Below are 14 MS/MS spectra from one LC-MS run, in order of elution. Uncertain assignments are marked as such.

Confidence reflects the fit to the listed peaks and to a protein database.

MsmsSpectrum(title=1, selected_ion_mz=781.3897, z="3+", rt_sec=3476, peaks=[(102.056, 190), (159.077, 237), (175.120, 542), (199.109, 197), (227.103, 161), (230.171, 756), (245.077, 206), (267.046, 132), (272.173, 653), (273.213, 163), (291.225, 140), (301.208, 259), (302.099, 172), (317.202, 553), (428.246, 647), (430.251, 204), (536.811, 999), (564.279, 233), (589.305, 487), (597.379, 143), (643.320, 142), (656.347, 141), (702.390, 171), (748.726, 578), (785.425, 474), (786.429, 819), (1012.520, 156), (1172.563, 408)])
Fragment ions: 175.120 y1; 272.173 y2; 301.208 b1; 430.251 b2; 656.347 b4; 1172.563 b10; 536.811 y7-98^2; 273.213 a1; 748.726 p-98^3; 159.077 int TG; 199.109 int EP-28; 227.103 int EP; 102.056 E immonium; 230.171 whole tag
Top candidate: [+229.1629]-AEPEVTGSGDPK[+229.1629]YNS[+79.9663]PR 90%
Chemical formula: C92[13C]8H159N24[15N]2O36P
Mass error: +4.9 ppm
Bonds covered: 6 of 16
Protein: SH2 domain-containing adapter protein D (Shd, O88834)

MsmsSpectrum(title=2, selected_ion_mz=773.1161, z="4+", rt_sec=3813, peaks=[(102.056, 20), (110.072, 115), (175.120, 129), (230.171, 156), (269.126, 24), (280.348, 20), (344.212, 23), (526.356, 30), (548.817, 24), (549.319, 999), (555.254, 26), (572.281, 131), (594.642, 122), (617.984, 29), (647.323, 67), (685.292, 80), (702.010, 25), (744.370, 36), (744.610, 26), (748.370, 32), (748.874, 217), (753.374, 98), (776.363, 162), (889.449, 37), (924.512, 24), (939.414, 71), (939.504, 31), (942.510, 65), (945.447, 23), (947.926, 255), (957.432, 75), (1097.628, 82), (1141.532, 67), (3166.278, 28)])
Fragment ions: 175.120 y1; 572.281 y5; 1097.628 y8; 549.319 y8^2; 594.642 y14^3; 344.212 b2; 647.323 b5; 776.363 b6; 889.449 b7; 1141.532 b9; 555.254 y5-17; 947.926 b16-98^2; 748.370 a6; 269.126 int PGN; 526.356 int PAK[+229.1629]; 685.292 int PRDNSD; 102.056 E immonium; 110.072 H immonium; 230.171 whole tag
Top candidate: [+229.1629]-GGSSEELHDS[+79.9663]PRDNSDPAK[+229.1629]PGNER 75% / [+229.1629]-GGSSEELHDSPRDNS[+79.9663]DPAK[+229.1629]PGNER 15%
The site of the modification is ambiguous.
Protein: Hepatoma-derived growth factor-related protein 2 (Hdgfl2, Q3UMU9)

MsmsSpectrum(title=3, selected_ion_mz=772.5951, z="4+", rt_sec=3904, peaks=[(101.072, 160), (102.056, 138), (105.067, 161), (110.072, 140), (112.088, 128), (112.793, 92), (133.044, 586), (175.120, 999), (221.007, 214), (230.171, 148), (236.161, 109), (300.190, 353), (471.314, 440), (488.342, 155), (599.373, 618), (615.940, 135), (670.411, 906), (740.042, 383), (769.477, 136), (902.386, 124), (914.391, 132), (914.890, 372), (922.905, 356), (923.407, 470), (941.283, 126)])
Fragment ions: 175.120 y1; 471.314 b2; 599.373 b3; 670.411 b4; 769.477 b5; 922.905 y16-98^2; 101.072 Q immonium; 102.056 E immonium; 112.088 R-17 immonium; 133.044 C(cam) immonium; 230.171 whole tag; 923.407 y16-98^2 iso1
Top candidate: [+229.1629]-IQQAVESC[+57.0215]PEEEGGRTSES[+79.9663]DEERR 40% / [+229.1629]-IQQAVESC[+57.0215]PEEEGGRTS[+79.9663]ESDEERR 30% / [+229.1629]-IQQAVESC[+57.0215]PEEEGGRT[+79.9663]SESDEERR 15%
The site of the modification is ambiguous.
Protein: Rho guanine nucleotide exchange factor 28 (Arhgef28, P97433)

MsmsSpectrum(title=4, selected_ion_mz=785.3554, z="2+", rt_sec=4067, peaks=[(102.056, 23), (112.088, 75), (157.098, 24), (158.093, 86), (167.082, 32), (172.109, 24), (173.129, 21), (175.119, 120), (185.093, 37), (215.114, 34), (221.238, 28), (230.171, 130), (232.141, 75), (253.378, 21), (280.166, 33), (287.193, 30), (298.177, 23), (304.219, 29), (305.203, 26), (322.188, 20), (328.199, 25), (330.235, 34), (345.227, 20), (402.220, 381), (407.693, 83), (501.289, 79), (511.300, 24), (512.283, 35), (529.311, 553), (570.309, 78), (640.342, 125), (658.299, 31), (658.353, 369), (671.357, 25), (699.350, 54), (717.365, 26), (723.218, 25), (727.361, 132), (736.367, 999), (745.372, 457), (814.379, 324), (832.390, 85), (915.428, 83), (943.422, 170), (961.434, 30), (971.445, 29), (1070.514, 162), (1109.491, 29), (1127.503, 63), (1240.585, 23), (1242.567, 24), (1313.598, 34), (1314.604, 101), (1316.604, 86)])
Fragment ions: 175.119 y1; 232.141 y2; 345.227 y3; 529.311 y5; 658.353 y6; 287.193 b1; 402.220 b2; 501.289 b3; 158.093 y1-17; 215.114 y2-17; 328.199 y3-17; 511.300 y5-18; 512.283 y5-17; 640.342 y6-18; 971.445 y9-98; 1070.514 y10-98; 570.309 b4-98; 699.350 b5-98; 814.379 b6-98; 943.422 b7-98; 1127.503 b9-98; 1240.585 b10-98; 736.367 p-98^2; 157.098 int PS-28; 167.082 int PS-18; 185.093 int PS; 280.166 int PSL-18; 298.177 int PSL; 102.056 E immonium; 112.088 R-17 immonium; 230.171 whole tag
Top candidate: [+229.1629]-GDVS[+79.9663]EDEPSLGR 99%
Chemical formula: C58[13C]4H102N16[15N]O28P
Mass error: +2.6 ppm
Bonds covered: 8 of 11
Protein: mRNA cap guanine-N(7) methyltransferase (Rnmt, Q9D0L8)

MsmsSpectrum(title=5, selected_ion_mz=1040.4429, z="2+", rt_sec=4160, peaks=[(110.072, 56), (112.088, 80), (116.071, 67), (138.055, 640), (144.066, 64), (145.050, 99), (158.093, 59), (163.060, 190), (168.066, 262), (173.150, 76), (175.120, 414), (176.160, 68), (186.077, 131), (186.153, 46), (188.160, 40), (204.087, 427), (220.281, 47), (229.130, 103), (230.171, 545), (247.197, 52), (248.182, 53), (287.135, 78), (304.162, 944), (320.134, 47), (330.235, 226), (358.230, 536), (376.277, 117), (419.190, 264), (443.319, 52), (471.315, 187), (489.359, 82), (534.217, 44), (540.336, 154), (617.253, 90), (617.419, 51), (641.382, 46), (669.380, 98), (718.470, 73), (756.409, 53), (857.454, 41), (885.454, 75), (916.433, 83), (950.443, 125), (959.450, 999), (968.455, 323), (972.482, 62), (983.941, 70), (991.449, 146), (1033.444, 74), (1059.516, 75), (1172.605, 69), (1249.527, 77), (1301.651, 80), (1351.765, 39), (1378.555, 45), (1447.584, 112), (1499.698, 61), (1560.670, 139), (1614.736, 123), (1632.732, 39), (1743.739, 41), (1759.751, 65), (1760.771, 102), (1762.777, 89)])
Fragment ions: 175.120 y1; 304.162 y2; 419.190 y3; 534.217 y4; 358.230 b1; 471.315 b2; 158.093 y1-17; 287.135 y2-17; 617.253 y5-64; 1033.444 y9-64; 1249.527 y11-64; 540.336 b3-98; 669.380 b4-98; 756.409 b5-98; 885.454 b6-98; 972.482 b7-98; 1059.516 b8-98; 1172.605 b9-98; 1301.651 b10-98; 330.235 a1; 443.319 a2; 991.449 p-98^2; 112.088 R-17 immonium; 230.171 whole tag
Top candidate: [+229.1629]-QLS[+79.9663]ESESSLEM[+15.9949]DDER 85% / [+229.1629]-QLSES[+79.9663]ESSLEM[+15.9949]DDER 10%
The site of the modification is ambiguous.
Chemical formula: C76[13C]4H132N20[15N]O39PS
Mass error: +7.6 ppm
Bonds covered: 6 of 14
Protein: Coiled-coil domain-containing protein 6 (Ccdc6, D3YZP9)

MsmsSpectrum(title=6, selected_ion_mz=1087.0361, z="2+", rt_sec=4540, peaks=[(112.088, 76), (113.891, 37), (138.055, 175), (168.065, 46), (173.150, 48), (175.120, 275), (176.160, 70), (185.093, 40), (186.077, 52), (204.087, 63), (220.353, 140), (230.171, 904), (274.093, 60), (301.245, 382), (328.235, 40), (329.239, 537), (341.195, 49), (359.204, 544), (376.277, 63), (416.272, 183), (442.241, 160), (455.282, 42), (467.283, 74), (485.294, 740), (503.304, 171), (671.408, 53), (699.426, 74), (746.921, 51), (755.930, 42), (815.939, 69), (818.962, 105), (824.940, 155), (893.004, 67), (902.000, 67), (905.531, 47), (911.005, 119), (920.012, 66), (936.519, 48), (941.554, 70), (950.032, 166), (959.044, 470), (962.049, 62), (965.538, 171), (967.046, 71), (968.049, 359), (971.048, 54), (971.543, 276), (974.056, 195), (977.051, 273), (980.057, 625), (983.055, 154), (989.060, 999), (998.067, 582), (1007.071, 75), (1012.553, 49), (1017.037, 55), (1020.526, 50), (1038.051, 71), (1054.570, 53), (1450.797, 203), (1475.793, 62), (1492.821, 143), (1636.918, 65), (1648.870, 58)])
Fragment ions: 175.120 y1; 359.204 y3; 329.239 b1; 416.272 b2; 503.304 b3; 699.426 b5; 941.554 b7; 341.195 y3-18; 442.241 y4-98; 485.294 b3-18; 301.245 a1; 1038.051 p-98^2; 112.088 R-17 immonium; 230.171 whole tag
Top candidate: [+229.1629]-VSSPVLET[+79.9663]VQQRT[+79.9663]PSR 85% / [+229.1629]-VSS[+79.9663]PVLETVQQRT[+79.9663]PSR 5% / [+229.1629]-VSSPVLET[+79.9663]VQQRTPS[+79.9663]R 5%
The site of the modification is ambiguous.
Chemical formula: C83[13C]4H152N25[15N]O34P2
Mass error: +1.5 ppm
Bonds covered: 7 of 15
Protein: Serine/arginine repetitive matrix protein 2 (Srrm2, Q8BTI8)

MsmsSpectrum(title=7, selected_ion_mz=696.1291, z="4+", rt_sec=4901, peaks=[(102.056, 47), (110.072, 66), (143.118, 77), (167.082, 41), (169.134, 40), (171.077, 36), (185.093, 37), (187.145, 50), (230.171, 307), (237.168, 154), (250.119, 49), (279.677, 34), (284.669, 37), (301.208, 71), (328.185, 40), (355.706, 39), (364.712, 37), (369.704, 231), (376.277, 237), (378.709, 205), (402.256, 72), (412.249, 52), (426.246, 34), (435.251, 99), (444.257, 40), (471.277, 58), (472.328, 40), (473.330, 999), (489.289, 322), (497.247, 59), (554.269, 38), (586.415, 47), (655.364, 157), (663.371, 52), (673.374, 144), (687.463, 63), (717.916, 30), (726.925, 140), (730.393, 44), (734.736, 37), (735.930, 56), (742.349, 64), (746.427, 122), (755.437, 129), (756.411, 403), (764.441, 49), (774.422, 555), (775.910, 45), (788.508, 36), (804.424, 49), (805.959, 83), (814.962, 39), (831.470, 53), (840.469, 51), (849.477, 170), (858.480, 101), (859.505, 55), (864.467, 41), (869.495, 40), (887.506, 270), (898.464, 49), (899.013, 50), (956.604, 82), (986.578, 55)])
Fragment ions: 376.277 y1; 473.330 y2; 237.168 y2^2; 586.415 y3; 687.463 y4; 788.508 y5; 956.604 y7; 775.910 y12^2; 804.424 y13^2; 898.464 y15^2; 301.208 b1; 402.256 b2; 489.289 b3; 673.374 b5; 774.422 b6; 887.506 b7; 986.578 b8; 726.925 y12-98^2; 755.437 y13-98^2; 805.959 y14-98^2; 849.477 y15-98^2; 899.013 y16-98^2; 471.277 b3-18; 655.364 b5-18; 756.411 b6-18; 869.495 b7-18; 864.467 b16-98^2; 746.427 a6; 167.082 int SP-18; 185.093 int SP; 230.171 whole tag
Top candidate: [+229.1629]-ATSPSTLVSTGPSSRS[+79.9663]PATTLPK[+229.1629] 65% / [+229.1629]-ATSPSTLVSTGPS[+79.9663]SRSPATTLPK[+229.1629] 15% / [+229.1629]-ATSPSTLVSTGPSS[+79.9663]RSPATTLPK[+229.1629] 15%
The site of the modification is ambiguous.
Protein: Microtubule-associated protein 4 (Map4, P27546)

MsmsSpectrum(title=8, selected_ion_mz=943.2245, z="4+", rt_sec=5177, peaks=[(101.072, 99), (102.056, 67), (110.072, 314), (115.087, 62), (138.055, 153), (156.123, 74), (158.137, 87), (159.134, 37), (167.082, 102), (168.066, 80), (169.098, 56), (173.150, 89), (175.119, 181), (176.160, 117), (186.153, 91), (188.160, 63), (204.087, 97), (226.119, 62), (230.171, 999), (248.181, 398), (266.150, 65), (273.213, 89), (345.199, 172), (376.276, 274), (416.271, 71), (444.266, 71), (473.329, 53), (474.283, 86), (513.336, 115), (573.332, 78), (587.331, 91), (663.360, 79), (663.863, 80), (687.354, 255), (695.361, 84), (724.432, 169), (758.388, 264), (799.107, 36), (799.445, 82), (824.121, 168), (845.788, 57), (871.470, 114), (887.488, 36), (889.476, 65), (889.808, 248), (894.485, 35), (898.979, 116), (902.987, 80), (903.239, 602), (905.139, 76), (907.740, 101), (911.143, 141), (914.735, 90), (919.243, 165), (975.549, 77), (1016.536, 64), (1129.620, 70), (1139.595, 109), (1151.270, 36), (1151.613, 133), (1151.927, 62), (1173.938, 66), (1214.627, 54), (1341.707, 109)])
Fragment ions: 376.276 y1; 513.336 y2; 724.432 y4; 345.199 b1; 444.266 b2; 687.354 b4; 758.388 b5; 871.470 b6; 1139.595 b9-98; 416.271 a2; 101.072 Q immonium; 102.056 E immonium; 110.072 H immonium; 230.171 whole tag
Top candidate: [+229.1629]-DVQDAIAQS[+79.9663]PEK[+229.1629]EAK[+229.1629]DYEM[+15.9949]NPNHK[+229.1629] 75% / [+229.1629]-DVQDAIAQSPEK[+229.1629]EAK[+229.1629]DY[+79.9663]EM[+15.9949]NPNHK[+229.1629] 10%
The site of the modification is ambiguous.
Protein: SAFB-like transcription modulator (Sltm, Q8CH25)

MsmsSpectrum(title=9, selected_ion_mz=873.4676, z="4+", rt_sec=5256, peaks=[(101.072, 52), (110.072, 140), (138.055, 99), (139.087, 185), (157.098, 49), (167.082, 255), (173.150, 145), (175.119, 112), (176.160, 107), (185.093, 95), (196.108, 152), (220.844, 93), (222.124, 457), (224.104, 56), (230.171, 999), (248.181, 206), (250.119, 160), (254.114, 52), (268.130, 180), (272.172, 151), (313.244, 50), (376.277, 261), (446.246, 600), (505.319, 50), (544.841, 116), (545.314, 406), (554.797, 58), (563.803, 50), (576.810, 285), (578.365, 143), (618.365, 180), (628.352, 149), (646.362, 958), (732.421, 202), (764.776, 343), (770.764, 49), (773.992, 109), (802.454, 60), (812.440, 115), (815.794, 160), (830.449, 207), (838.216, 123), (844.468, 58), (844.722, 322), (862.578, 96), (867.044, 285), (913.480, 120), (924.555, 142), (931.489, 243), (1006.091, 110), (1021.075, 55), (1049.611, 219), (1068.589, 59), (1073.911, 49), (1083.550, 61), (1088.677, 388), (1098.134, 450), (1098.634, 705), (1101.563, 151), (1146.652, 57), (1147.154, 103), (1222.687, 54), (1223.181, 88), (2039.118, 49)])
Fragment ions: 376.277 y1; 505.319 y2; 862.578 y3; 1088.677 y5; 544.841 y5^2; 773.992 y7^2; 867.044 y9^2; 578.365 y9^3; 924.555 y10^2; 1006.091 y11^2; 1049.611 y12^2; 1098.134 y13^2; 732.421 y13^3; 1146.652 y14^2; 764.776 y14^3; 446.246 b2; 545.314 b3; 646.362 b4; 830.449 b6; 931.489 b7; 628.352 b4-18; 812.440 b6-18; 913.480 b7-18; 1101.563 b9-98; 618.365 a4; 802.454 a6; 157.098 int PS-28; 167.082 int PS-18; 185.093 int PS; 230.171 whole tag; 1098.634 y13^2 iso1; 1147.154 y14^2 iso1
Top candidate: [+229.1629]-TDVTPSTTS[+79.9663]PPSYDSVTK[+229.1629]PEK[+229.1629]EK[+229.1629] 90% / [+229.1629]-TDVTPSTT[+79.9663]SPPSYDSVTK[+229.1629]PEK[+229.1629]EK[+229.1629] 5%
The site of the modification is ambiguous.
Chemical formula: C139[13C]16H253N30[15N]4O53P
Mass error: +3.1 ppm
Bonds covered: 16 of 22
Protein: Sodium channel protein type 2 subunit alpha (Scn2a, B1AWN6)

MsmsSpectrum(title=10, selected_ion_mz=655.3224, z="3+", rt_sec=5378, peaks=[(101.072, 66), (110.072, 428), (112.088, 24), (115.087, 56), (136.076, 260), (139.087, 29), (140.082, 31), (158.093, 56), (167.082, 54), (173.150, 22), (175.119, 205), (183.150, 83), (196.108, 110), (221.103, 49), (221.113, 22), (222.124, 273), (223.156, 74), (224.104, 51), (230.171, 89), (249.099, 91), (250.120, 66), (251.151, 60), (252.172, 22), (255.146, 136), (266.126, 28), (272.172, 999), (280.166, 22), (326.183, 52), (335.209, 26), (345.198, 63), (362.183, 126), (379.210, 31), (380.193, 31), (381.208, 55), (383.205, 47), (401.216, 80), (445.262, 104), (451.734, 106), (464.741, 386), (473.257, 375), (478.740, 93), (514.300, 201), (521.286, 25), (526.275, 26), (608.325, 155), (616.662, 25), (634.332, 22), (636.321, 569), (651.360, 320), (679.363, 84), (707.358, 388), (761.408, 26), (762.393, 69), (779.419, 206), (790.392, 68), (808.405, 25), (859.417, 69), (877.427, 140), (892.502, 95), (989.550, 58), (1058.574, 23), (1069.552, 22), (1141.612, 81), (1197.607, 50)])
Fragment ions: 175.119 y1; 272.172 y2; 401.216 y3; 514.300 y4; 651.360 y5; 326.183 y5^2; 779.419 y6; 892.502 y7; 989.550 y8; 345.198 b1; 473.257 b3; 636.321 b4; 707.358 b5; 808.405 b6; 158.093 y1-17; 255.146 y2-17; 383.205 y3-18; 634.332 y5-17; 761.408 y6-18; 762.393 y6-17; 381.208 y6-18^2; 1058.574 y9-98; 790.392 b6-18; 877.427 b7-98; 445.262 a3; 608.325 a4; 679.363 a5; 223.156 int HL-28; 251.151 int HL; 266.126 int QH; 362.183 int HLE-18; 379.210 int LQH; 380.193 int HLE; 101.072 Q immonium; 110.072 H immonium; 112.088 R-17 immonium; 136.076 Y immonium; 230.171 whole tag
Top candidate: [+229.1629]-DGAYATS[+79.9663]PLQHLEPR 98%
Chemical formula: C80[13C]4H132N22[15N]O29P
Mass error: +2.6 ppm
Bonds covered: 13 of 14
Protein: RIKEN cDNA B630019K06 gene (B630019K06Rik, Q7TNS5)

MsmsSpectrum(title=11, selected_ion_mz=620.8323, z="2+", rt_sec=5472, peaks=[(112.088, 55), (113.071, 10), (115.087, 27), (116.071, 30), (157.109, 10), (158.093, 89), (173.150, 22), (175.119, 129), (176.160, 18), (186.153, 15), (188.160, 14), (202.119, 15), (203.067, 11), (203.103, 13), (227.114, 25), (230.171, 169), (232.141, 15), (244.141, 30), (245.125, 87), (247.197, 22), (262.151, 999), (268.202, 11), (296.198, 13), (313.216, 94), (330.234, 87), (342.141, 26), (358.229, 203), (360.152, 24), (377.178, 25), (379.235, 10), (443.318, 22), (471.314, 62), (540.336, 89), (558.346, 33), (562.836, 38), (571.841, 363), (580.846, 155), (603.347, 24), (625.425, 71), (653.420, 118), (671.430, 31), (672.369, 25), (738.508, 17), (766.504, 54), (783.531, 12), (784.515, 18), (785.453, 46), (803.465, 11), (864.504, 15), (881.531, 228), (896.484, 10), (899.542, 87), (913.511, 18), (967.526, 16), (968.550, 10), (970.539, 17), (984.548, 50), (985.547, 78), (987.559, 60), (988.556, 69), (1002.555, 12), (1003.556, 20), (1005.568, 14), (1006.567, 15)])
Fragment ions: 175.119 y1; 262.151 y2; 377.178 y3; 603.347 y5; 358.229 b1; 471.314 b2; 157.109 y1-18; 158.093 y1-17; 244.141 y2-18; 245.125 y2-17; 360.152 y3-17; 672.369 y6-98; 785.453 y7-98; 540.336 b3-98; 653.420 b4-98; 766.504 b5-98; 881.531 b6-98; 330.234 a1; 443.318 a2; 571.841 p-98^2; 203.067 int DS; 112.088 R-17 immonium; 230.171 whole tag
Top candidate: [+229.1629]-QLS[+79.9663]LLDSR 99%
Chemical formula: C47[13C]4H91N13[15N]O19P
Mass error: +5.9 ppm
Bonds covered: 6 of 7
Protein: Dystonin (Dst, Q91ZU6)

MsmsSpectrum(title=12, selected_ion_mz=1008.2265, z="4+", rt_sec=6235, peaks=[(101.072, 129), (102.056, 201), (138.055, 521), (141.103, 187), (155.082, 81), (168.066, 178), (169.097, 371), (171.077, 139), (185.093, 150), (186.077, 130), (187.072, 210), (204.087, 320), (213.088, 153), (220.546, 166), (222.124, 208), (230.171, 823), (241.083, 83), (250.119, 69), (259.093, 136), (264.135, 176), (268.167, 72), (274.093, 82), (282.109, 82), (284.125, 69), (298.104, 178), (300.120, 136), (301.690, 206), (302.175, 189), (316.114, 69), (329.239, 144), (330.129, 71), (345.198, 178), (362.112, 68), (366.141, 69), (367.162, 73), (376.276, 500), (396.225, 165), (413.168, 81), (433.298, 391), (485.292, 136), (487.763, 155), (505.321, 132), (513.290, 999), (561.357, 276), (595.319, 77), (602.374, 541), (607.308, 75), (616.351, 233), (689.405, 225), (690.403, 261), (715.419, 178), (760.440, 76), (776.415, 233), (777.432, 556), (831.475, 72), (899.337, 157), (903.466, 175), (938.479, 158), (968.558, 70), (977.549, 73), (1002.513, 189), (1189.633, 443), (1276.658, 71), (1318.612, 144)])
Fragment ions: 376.276 y1; 433.298 y2; 561.357 y3; 690.403 y4; 777.432 y5; 977.549 y7; 1189.633 y9; 595.319 y9^2; 1276.658 y10; 345.198 b1; 513.290 b3; 776.415 b6-98; 485.292 a3; 268.167 int PAV; 282.109 int SPD-18; 284.125 int PGE; 298.104 int GEE-18; 300.120 int SPD; 316.114 int GEE; 330.129 int EEA; 362.112 int PPS[+79.9663]; 396.225 int PAVQ; 413.168 int PGEE; 101.072 Q immonium; 102.056 E immonium; 230.171 whole tag
Top candidate: [+229.1629]-DPAPPS[+79.9663]PTSTSPAVQPGEEAQGDDLSPDSLSEQGK[+229.1629] 85%
Chemical formula: C161[13C]8H268N41[15N]2O68P
Mass error: -0.3 ppm
Bonds covered: 10 of 34
Protein: MICAL-like protein 1 (Micall1, Q8BGT6)

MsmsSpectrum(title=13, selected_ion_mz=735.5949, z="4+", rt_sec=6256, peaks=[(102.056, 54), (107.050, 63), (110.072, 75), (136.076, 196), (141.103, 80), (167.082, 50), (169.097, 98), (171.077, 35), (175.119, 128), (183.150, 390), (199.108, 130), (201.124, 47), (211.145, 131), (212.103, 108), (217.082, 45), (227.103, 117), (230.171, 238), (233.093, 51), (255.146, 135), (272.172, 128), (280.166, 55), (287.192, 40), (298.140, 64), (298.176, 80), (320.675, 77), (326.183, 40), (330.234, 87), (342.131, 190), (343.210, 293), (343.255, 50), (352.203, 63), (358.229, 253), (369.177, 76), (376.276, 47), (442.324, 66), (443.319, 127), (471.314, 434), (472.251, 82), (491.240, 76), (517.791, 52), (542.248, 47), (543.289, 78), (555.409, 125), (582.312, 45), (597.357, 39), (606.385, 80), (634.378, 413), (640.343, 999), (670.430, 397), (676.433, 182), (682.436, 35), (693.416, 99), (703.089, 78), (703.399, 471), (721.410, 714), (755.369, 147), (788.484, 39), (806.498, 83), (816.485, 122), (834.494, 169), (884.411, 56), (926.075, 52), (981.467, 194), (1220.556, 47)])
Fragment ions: 175.119 y1; 272.172 y2; 343.210 y3; 472.251 y4; 543.289 y5; 640.343 y6; 320.675 y6^2; 755.369 y7; 884.411 y8; 981.467 y9; 491.240 y9^2; 287.192 b1; 358.229 b2; 471.314 b3; 634.378 b4; 721.410 b5; 834.494 b6; 255.146 y2-17; 326.183 y3-17; 703.399 b5-18; 816.485 b6-18; 330.234 a2; 443.319 a3; 606.385 a4; 693.416 a5; 806.498 a6; 141.103 int PA-28; 169.097 int PA; 183.150 int IP-28; 199.108 int PE-28; 201.124 int SI; 211.145 int IP; 217.082 int SE; 227.103 int PE; 280.166 int SIP-18; 298.140 int PAE; 298.176 int SIP; 342.131 int PED; 369.177 int PAEA; 542.248 int PISED; 102.056 E immonium; 136.076 Y immonium; 230.171 whole tag
Top candidate: [+229.1629]-GAIYSIPISEDGGGGSST[+79.9663]PEDPAEAPR 40% / [+229.1629]-GAIYSIPIS[+79.9663]EDGGGGSSTPEDPAEAPR 30% / [+229.1629]-GAIYSIPISEDGGGGS[+79.9663]STPEDPAEAPR 15% / [+229.1629]-GAIYSIPISEDGGGGSS[+79.9663]TPEDPAEAPR 15%
The site of the modification is ambiguous.
Protein: Brevican core protein (Bcan, Q61361)

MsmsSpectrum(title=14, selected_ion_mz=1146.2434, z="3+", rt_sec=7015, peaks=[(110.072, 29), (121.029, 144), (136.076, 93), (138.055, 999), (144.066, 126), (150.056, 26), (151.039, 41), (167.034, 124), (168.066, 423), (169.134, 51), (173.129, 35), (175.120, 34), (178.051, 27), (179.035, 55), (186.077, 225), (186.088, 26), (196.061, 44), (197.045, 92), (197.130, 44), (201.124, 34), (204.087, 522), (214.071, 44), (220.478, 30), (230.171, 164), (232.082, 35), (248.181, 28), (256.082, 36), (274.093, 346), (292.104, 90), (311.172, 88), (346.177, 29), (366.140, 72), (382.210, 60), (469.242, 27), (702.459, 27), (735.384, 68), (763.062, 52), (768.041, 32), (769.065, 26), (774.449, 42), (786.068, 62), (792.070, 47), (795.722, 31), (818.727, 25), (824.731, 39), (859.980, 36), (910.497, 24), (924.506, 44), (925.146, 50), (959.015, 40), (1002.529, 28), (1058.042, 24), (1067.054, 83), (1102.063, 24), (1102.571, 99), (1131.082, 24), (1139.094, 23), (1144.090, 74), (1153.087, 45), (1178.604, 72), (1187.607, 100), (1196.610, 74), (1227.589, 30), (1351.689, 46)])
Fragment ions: 702.459 b2; 774.449 b7^2; 859.980 b9^2; 924.506 b10^2; 959.015 b11-98^2; 1002.529 b12-98^2; 1067.054 b13-98^2; 1102.571 b14-98^2; 1153.087 b15-98^2; 1196.610 b16-98^2; 1351.689 b19-98^2; 136.076 Y immonium; 230.171 whole tag
Top candidate: [+229.1629]-K[+229.1629]DK[+229.1629]EETEGNES[+79.9663]SEATSPVNAIYSLA 80% / [+229.1629]-K[+229.1629]DK[+229.1629]EETEGNESS[+79.9663]EATSPVNAIYSLA 10%
The site of the modification is ambiguous.
Protein: Neurofascin (Nfasc, Q810U3)

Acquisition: Origin (species): Mus musculus. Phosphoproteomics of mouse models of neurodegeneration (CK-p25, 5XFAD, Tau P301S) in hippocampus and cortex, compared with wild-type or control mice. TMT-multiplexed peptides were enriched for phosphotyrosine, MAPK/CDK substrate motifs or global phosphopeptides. The sample: method: TMT labelled, phosphopeptide enrichment, LC-MS/MS. Digestion: trypsin. How were the ions fragmented? By HCD.